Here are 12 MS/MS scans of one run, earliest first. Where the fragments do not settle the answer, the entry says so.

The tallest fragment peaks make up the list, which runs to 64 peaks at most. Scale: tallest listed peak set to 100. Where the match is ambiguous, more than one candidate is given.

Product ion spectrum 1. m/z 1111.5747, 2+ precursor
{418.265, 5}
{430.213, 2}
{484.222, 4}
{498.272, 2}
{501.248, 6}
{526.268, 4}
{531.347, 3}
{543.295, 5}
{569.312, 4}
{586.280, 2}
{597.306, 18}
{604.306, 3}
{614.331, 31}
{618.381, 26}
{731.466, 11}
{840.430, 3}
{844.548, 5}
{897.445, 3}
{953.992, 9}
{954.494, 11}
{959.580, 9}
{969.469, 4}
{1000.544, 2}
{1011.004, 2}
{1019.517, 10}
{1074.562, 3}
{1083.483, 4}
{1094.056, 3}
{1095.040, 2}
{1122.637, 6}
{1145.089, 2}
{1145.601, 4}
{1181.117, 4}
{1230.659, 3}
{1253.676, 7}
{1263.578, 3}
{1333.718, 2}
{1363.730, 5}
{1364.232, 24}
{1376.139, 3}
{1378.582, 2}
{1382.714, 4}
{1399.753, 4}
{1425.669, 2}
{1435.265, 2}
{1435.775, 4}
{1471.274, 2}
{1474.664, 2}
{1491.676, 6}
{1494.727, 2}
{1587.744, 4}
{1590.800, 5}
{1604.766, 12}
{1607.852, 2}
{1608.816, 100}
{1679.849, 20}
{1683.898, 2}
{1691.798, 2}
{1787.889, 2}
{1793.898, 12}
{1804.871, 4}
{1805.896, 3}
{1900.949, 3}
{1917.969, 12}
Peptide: AIMLNAPEEMYDIISLIGTK
Reliability: 99%
Bond coverage: 15 of 19 | Residues whose order the peaks leave open: A1-I2, P7-E8, G18-K20
Identified fragments:
1608.816 → y14
614.331 → b6
618.381 → y6
1679.849 → y15
597.306 → b6-NH3
1793.898 → y16
1917.969 → b17
1604.766 → b14
954.494 → y17++ M+1
731.466 → y7
1019.517 → y18++
959.580 → y9
953.992 → y17++
1253.676 → y11
1491.676 → b13
1122.637 → y10
543.295 → b5
418.265 → y4
844.548 → y8
1590.800 → y14-H2O
1804.871 → b16
969.469 → b9
1382.714 → y12
1083.483 → b10-NH3
526.268 → b5-NH3
1587.744 → b14-NH3
1900.949 → b17-NH3
531.347 → y5
897.445 → y16++
1263.578 → b11
840.430 → b8
1474.664 → b13-NH3
1011.004 → y18-NH3++
430.213 → internal-MLNA
1494.727 → y13-NH3
1691.798 → b15

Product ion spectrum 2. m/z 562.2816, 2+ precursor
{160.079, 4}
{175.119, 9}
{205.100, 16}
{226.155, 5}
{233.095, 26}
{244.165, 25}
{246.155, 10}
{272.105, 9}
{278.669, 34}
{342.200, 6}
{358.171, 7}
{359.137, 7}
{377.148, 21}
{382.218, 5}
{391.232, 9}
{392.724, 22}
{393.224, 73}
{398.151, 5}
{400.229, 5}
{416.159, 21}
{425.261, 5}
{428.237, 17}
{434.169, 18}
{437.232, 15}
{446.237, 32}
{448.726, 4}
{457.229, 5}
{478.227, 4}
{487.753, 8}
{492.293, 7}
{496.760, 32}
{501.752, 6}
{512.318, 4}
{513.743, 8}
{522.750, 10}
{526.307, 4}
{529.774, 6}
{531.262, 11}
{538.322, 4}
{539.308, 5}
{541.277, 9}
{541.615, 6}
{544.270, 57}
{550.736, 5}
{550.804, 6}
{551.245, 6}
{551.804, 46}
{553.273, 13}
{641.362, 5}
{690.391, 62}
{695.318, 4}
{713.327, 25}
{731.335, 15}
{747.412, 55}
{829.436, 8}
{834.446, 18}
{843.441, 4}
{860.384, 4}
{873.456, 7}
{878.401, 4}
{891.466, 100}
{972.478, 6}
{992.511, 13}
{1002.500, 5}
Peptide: MTGSGPTVFAR
Reliability: 99%
Bond coverage: 9 of 10 | Residues whose order the peaks leave open: P6-T7
Identified fragments:
891.466 → y9
393.224 → y3
690.391 → y6
747.412 → y7
446.237 → y9++
496.760 → y10++
233.095 → b2
713.327 → b8-H2O
377.148 → b4
416.159 → b5-H2O
434.169 → b5
834.446 → y8
205.100 → a2
731.335 → b8
437.232 → y9-H2O++
992.511 → y10
553.273 → p-H2O++
246.155 → y2
175.119 → y1
272.105 → b3-H2O
487.753 → y10-H2O++
873.456 → y9-H2O
359.137 → b4-H2O
492.293 → y4
878.401 → b9

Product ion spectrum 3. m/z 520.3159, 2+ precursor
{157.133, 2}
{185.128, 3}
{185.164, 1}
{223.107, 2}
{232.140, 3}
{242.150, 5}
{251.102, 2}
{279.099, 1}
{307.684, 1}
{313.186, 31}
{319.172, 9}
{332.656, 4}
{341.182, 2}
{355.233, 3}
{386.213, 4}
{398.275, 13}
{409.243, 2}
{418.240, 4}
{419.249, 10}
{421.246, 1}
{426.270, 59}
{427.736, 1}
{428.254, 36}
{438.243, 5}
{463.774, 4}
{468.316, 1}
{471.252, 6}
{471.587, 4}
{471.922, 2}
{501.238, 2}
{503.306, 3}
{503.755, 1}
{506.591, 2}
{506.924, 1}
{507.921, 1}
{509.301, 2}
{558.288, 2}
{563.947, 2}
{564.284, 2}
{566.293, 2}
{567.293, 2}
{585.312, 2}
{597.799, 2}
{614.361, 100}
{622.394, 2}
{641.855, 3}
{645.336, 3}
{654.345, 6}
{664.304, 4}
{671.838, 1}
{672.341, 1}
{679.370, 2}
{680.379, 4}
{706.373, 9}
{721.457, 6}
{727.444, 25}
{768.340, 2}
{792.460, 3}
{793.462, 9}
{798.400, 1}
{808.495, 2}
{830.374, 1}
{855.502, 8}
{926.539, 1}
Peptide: IAQLPVVSGR
Reliability: 99%
Bond coverage: 7 of 9 | Residues whose order the peaks leave open: P5-V6, G9-R10
Identified fragments:
614.361 → y6
426.270 → b4
428.254 → y8++
313.186 → b3
727.444 → y7
398.275 → a4
419.249 → y8-H2O++
319.172 → y3
855.502 → y8
721.457 → b7
242.150 → internal-QL
463.774 → y9++
418.240 → y4
185.128 → b2
232.140 → y2
622.394 → b6
808.495 → b8
409.243 → b4-NH3
157.133 → a2
926.539 → y9
307.684 → y6++

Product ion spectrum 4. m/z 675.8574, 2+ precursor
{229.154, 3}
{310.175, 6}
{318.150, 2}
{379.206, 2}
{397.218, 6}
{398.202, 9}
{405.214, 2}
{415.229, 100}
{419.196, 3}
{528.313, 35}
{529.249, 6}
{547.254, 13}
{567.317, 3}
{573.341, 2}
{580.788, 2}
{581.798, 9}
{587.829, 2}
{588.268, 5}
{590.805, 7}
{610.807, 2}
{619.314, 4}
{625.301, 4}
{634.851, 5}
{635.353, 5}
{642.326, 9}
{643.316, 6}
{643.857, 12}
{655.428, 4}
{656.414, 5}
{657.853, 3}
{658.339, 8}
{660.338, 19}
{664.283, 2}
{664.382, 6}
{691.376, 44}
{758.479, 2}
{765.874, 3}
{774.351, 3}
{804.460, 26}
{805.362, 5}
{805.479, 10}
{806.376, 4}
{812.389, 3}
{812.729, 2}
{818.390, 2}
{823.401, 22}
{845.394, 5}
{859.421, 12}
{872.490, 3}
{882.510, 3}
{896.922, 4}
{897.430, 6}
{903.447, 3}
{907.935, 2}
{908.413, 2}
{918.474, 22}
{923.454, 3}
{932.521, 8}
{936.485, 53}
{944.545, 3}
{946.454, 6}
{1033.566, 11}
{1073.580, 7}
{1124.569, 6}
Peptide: IGM[+15.9949]TQIYLPNGK
Reliability: 99%
Bond coverage: 8 of 11 | Residues whose order the peaks leave open: P9-K12
Identified fragments:
415.229 → y4
936.485 → b8
691.376 → y6
528.313 → y5
804.460 → y7
918.474 → b8-H2O
823.401 → b7
660.338 → b6
547.254 → b5
643.857 → p-CH4SO++
1033.566 → y9
581.798 → y10-H2O++
398.202 → y4-NH3
642.326 → b6-H2O
932.521 → y8
590.805 → y10++
397.218 → y4-H2O
643.316 → b6-NH3
619.314 → y11++
806.376 → b7-NH3
872.490 → b8-CH4SO
419.196 → b4
318.150 → b3
405.214 → internal-QIY
610.807 → y11-NH3++

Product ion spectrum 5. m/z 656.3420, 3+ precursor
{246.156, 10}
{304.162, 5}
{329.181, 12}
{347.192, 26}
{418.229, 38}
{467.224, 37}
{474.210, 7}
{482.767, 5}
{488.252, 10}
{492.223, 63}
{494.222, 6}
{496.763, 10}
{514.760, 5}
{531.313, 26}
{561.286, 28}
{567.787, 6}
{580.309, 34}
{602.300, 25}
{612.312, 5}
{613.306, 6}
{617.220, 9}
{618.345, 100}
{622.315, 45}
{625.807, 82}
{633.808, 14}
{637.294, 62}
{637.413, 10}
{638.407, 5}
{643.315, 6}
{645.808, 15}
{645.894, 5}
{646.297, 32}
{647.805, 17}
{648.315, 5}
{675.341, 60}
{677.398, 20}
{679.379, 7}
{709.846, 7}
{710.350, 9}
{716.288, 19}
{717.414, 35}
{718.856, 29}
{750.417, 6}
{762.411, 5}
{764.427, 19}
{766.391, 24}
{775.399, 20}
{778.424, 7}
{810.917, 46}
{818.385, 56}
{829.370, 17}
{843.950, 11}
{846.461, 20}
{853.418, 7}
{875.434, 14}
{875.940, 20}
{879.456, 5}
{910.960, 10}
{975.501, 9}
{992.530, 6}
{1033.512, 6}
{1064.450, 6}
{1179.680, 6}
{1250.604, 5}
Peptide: IVEHVVSPMEEVSLAEAK
Reliability: 99%
Bond coverage: 11 of 17 | Residues whose order the peaks leave open: I1-V6, P8-M9
Identified fragments:
618.345 → y6
625.807 → b11++
675.341 → b12++
810.917 → b15++
418.229 → y4
717.414 → y7
718.856 → b13++
561.286 → b10++
531.313 → y5
347.192 → y3
602.300 → y11++
766.391 → b14-H2O++
875.940 → b16++ M+1
677.398 → b6
775.399 → b14++
846.461 → y8
764.427 → b7
645.808 → y12++
875.434 → b16++
329.181 → y3-H2O
910.960 → b17++
488.252 → y9++
496.763 → b9++
710.350 → b13-H2O++ M+1
975.501 → y9
709.846 → b13-H2O++
992.530 → b9
1250.604 → b11

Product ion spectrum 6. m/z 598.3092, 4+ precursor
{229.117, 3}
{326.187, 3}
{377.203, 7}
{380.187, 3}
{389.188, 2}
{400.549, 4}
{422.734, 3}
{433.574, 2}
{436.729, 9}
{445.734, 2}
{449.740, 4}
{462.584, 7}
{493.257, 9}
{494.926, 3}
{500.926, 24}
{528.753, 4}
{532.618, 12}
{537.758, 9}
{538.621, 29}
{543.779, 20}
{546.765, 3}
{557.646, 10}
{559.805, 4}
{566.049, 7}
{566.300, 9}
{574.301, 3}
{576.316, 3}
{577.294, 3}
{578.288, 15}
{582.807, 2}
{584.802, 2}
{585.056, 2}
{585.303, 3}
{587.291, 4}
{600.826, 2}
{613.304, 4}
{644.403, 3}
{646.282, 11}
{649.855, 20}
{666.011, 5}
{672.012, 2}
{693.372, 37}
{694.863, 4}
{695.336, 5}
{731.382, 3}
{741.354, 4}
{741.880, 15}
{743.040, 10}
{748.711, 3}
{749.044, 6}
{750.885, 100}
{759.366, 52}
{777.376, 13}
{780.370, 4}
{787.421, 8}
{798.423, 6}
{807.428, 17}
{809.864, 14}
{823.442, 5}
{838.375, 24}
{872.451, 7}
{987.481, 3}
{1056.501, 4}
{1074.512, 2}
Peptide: EAKDYGLIDSVITSHRIDTEK
Reliability: 99%
Bond coverage: 12 of 20 | Residues whose order the peaks leave open: A2-G6, H15-D18, T19-E20
Identified fragments:
750.885 → y13++
759.366 → b7-H2O
693.372 → y12++
538.621 → y14+++
500.926 → y13+++
649.855 → y11++
543.779 → y9++
807.428 → y14++
741.880 → y13-H2O++
777.376 → b7
646.282 → b6-H2O
537.758 → b10-H2O++
493.257 → y8++
566.300 → y20++++ M+1
436.729 → b8-H2O++
872.451 → b8-H2O
377.203 → y3
462.584 → y12+++
566.049 → y20++++
798.423 → y14-H2O++
749.044 → b20+++ M+1
449.740 → y7++
400.549 → y10+++
587.291 → b11-H2O++
229.117 → internal-ID
380.187 → b7-H2O++
748.711 → b20+++
576.316 → y15+++
546.765 → b10++
987.481 → b9-H2O
433.574 → y11+++
389.188 → b7++
445.734 → b8++
1074.512 → b10-H2O
672.012 → b18+++

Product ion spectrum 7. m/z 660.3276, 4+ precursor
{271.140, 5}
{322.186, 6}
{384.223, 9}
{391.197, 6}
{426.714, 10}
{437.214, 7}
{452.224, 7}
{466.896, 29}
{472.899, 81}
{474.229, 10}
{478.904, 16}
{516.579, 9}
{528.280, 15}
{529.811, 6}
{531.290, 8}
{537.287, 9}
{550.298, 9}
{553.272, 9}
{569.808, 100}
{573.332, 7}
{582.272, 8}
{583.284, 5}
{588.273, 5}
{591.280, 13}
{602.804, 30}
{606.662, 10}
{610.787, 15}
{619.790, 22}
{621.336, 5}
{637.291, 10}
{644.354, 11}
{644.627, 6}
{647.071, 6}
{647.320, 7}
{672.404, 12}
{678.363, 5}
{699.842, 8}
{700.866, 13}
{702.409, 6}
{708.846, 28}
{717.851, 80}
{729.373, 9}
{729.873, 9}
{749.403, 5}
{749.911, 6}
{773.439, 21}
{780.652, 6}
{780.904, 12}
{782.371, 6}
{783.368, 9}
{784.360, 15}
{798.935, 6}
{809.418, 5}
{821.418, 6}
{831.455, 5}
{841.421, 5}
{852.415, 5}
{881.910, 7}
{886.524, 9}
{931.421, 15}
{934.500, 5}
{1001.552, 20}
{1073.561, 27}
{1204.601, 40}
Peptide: IGAFALVGEGSAMPVGGGTNPTTTYNR
Reliability: 90%
Bond coverage: 9 of 26 | Residues whose order the peaks leave open: I1-L6, G8-A12, P14-V15, G17-N20, P21-T23, Y25-R27
Identified fragments:
717.851 → y14++
1204.601 → b13
708.846 → y14-H2O++
1073.561 → b12
619.790 → y12++
610.787 → y12-H2O++
591.280 → y11++
672.404 → b7
637.291 → y5-NH3
426.714 → y7++
553.272 → y4
783.368 → y15++
582.272 → y11-H2O++
452.224 → y3
573.332 → b6
881.910 → y18-H2O++
852.415 → y7
271.140 → internal-VGGG

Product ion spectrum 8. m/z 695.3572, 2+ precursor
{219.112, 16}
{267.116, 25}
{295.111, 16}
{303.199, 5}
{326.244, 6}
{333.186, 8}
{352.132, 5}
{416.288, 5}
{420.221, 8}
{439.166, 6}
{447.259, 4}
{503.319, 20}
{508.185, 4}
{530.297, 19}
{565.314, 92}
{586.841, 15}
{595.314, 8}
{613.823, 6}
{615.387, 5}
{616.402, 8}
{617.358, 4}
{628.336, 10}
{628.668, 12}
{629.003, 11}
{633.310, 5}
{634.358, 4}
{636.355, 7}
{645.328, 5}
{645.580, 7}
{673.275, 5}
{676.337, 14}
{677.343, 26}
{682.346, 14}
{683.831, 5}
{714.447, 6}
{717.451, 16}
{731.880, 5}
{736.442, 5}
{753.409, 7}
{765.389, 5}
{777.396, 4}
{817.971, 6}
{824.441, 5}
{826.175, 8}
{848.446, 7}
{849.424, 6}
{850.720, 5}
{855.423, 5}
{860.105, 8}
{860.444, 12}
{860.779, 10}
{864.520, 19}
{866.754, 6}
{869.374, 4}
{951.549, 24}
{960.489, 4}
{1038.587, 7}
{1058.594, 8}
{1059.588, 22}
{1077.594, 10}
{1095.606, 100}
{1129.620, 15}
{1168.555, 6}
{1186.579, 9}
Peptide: YMGSSFTLSLVGK
Reliability: 99%
Bond coverage: 11 of 12 | Residues whose order the peaks leave open: G12-K13
Identified fragments:
1095.606 → y11
267.116 → a2
951.549 → y9
503.319 → y5
864.520 → y8
717.451 → y7
295.111 → b2
1077.594 → y11-H2O
1186.579 → b11
616.402 → y6
1038.587 → y10
439.166 → b4
613.823 → y12++
352.132 → b3
303.199 → y3
416.288 → y4
508.185 → b5-H2O

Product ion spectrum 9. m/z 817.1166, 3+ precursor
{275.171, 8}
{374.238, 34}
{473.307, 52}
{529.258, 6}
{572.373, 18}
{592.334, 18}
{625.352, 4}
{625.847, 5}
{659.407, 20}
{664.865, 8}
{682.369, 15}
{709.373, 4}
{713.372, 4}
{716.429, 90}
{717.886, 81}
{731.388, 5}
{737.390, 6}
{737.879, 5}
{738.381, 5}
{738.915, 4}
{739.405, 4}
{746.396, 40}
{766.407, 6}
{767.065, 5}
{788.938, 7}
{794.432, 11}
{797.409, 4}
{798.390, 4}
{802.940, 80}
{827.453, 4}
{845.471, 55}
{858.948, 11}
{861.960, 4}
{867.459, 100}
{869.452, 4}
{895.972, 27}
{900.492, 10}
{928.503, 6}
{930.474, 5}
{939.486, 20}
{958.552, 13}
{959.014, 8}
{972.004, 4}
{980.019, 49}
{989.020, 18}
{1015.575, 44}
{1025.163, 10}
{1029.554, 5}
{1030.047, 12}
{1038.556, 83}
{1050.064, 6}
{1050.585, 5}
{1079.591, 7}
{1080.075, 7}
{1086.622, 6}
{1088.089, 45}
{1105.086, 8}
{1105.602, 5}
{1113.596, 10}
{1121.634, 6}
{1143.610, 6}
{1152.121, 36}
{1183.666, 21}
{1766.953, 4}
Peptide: ALEEPLRQIAQNAGLEGSVVVQK
Reliability: 99%
Bond coverage: 14 of 22 | Residues whose order the peaks leave open: A1-I9
Identified fragments:
867.459 → b16++
716.429 → y7
1038.556 → b20++
717.886 → b13++
802.940 → b15++
845.471 → y8
473.307 → y4
980.019 → b19-H2O++
1088.089 → b21++
1015.575 → y10
746.396 → b14++
1152.121 → b22++
374.238 → y3
895.972 → b17++
939.486 → b18++
659.407 → y6
989.020 → b19++
572.373 → y5
682.369 → b12++
958.552 → y9
1030.047 → b20-NH3++
794.432 → b15-NH3++
858.948 → b16-NH3++
664.865 → y13++
275.171 → y2
737.390 → b14-H2O++
1086.622 → y11
1121.634 → b10
1143.610 → b22-NH3++
738.381 → b14-NH3++ M+1
1029.554 → b20-H2O++
930.474 → b18-H2O++
737.879 → b14-NH3++
1050.585 → b9
625.352 → b11++
709.373 → b13-NH3++
827.453 → y8-H2O

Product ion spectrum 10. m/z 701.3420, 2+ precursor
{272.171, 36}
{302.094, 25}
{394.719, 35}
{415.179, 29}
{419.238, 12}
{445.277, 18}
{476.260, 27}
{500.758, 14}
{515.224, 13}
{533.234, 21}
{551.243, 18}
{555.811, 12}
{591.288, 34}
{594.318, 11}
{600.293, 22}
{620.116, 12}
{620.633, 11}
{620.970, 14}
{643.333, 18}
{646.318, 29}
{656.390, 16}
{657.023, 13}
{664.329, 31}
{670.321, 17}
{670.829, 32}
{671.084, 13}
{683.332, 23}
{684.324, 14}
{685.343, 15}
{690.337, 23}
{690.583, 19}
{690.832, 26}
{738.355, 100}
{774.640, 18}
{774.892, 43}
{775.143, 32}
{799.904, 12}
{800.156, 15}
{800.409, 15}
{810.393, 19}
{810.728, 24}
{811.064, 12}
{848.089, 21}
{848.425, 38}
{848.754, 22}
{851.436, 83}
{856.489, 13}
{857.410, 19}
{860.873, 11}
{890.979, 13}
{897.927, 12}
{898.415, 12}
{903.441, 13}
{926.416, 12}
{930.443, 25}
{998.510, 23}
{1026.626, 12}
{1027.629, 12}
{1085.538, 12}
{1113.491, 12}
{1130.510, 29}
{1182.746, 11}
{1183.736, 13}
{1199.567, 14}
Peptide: TTNSFIFDGFPR
Reliability: 99%
Bond coverage: 9 of 11 | Residues whose order the peaks leave open: P11-R12
Identified fragments:
738.355 → y6
851.436 → y7
272.171 → y2
591.288 → y5
664.329 → b6
646.318 → b6-H2O
1130.510 → b10
476.260 → y4
998.510 → y8
600.293 → y10++
533.234 → b5-H2O
551.243 → b5
1199.567 → y10
419.238 → y3
1085.538 → y9
926.416 → b8
1113.491 → b10-NH3

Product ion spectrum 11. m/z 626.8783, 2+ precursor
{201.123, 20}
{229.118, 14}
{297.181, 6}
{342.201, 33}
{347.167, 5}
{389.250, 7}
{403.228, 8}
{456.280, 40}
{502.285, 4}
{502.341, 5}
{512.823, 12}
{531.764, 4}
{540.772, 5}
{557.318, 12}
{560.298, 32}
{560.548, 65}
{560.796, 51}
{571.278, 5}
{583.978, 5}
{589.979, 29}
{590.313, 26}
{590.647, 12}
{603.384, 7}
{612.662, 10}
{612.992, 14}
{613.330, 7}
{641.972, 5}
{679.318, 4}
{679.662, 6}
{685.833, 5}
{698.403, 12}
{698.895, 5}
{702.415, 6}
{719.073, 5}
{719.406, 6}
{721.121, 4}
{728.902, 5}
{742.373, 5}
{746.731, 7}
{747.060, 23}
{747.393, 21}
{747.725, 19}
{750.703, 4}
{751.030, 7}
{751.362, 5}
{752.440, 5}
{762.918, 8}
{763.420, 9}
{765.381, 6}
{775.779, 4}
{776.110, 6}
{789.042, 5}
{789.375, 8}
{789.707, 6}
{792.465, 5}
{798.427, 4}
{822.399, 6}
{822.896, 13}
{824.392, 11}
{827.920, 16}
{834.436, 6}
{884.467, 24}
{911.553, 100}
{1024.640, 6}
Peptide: DLLPILEQIAK
Reliability: 60%
Identified fragments:
911.553 → y8
456.280 → y8++
342.201 → b3
201.123 → a2
229.118 → b2
512.823 → y9++
1024.640 → y9

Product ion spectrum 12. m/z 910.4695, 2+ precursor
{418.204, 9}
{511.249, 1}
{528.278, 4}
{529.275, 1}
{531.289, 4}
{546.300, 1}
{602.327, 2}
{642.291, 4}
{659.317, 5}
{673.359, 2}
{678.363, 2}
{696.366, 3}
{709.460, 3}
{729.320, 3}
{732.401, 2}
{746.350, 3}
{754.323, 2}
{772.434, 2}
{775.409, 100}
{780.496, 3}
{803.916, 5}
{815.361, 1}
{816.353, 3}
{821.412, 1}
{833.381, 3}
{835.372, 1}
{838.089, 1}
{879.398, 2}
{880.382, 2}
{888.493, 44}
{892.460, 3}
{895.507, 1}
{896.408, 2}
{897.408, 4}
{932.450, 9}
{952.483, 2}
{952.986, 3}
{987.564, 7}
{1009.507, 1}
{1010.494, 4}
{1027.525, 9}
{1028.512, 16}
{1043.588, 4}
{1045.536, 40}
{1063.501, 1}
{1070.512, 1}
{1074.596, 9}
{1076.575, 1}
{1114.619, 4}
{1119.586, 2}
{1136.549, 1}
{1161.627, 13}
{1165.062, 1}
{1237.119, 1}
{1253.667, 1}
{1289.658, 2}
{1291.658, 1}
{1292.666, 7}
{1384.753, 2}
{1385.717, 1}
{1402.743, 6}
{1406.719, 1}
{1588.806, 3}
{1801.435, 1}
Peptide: NVSNLMSSVLPFLGEGR
Reliability: 98%
Bond coverage: 11 of 16 | Residues whose order the peaks leave open: N1-V2, S3-L5, G14-E15, G16-R17
Identified fragments:
775.409 → y7
888.493 → y8
1045.536 → b10
1028.512 → b10-NH3
1161.627 → y11
1027.525 → b10-H2O
932.450 → b9
418.204 → y4
1074.596 → y10
1292.666 → y12
987.564 → y9
1402.743 → b13
659.317 → b6
803.916 → y15++
528.278 → b5
531.289 → y5
642.291 → b6-NH3
746.350 → b7
729.320 → b7-NH3
816.353 → b8-NH3
1588.806 → b15
833.381 → b8
1289.658 → b12
678.363 → y6
511.249 → b5-NH3
1385.717 → b13-NH3

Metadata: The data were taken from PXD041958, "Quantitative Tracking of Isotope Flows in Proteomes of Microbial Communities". Enzymatic digestion was performed using trypsin. Precursors were fragmented using CID; instrument: LTQ Orbitrap Velos.